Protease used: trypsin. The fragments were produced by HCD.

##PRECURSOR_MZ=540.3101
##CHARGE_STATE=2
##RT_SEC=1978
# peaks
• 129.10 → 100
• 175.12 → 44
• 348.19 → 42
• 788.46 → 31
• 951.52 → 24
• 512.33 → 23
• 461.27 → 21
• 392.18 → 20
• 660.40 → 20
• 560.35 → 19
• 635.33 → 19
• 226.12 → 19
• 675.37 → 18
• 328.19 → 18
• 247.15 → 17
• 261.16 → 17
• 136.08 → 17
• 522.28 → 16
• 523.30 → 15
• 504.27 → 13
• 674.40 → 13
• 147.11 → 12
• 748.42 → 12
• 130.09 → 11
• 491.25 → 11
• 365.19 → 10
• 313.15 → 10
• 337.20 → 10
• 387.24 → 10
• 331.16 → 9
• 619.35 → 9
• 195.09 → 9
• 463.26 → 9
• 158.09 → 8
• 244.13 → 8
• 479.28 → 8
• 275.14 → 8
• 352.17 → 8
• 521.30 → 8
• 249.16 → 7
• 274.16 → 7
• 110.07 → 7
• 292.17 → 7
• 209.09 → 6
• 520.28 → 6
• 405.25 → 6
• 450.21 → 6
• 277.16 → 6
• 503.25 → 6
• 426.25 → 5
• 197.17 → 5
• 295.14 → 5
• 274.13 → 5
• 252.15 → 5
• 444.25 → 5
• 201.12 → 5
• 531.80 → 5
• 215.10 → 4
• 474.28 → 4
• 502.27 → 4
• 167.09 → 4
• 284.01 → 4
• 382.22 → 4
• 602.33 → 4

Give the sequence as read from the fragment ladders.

Precursor at m/z 540.3101 and 2+, hence neutral mass 1078.606 Da.

Beginning at water plus a proton (19.018), read the y ions from the C-terminus:
y1 147.11: +128.09 = K
y2 261.16: +114.05 = N
y3 348.19: +87.03 = S
y4 461.27: +113.08 = L/I
y5 560.35: +99.08 = V
y6 675.37: +115.02 = D
y7 788.46: +113.09 = L/I
y8 951.52: +163.06 = Y
From the final y ion to the whole peptide (MH+): 128.09 = K

Reading from the N-terminal end, the b series starts at a proton (1.007):
b2 292.17: +291.16 = a gap that could be K + Y
b3 405.25: +113.08 = L/I
b4 520.28: +115.03 = D
b5 619.35: +99.07 = V

The peptide in the match is KYLDVISNK, at 1078.602 Da by calculation. The steps do not tell L from I, so the letters chosen there are not shown by the ladders.

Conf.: 0.99
Peak identities: 147.11 y1; 261.16 y2; 348.19 y3; 461.27 y4; 560.35 y5; 675.37 y6; 788.46 y7; 951.52 y8; 292.17 b2; 405.25 b3; 520.28 b4; 619.35 b5; 129.10 y1-H2O; 130.09 y1-NH3; 244.13 y2-NH3; 331.16 y3-NH3; 444.25 y4-NH3; 274.16 b2-H2O; 275.14 b2-NH3; 387.24 b3-H2O; 502.27 b4-H2O; 503.25 b4-NH3; 602.33 b5-NH3; 531.80 parent-NH3++; 328.19 int LDV; 392.18 int YLD; 491.25 int YLDV; 136.08 immonium Y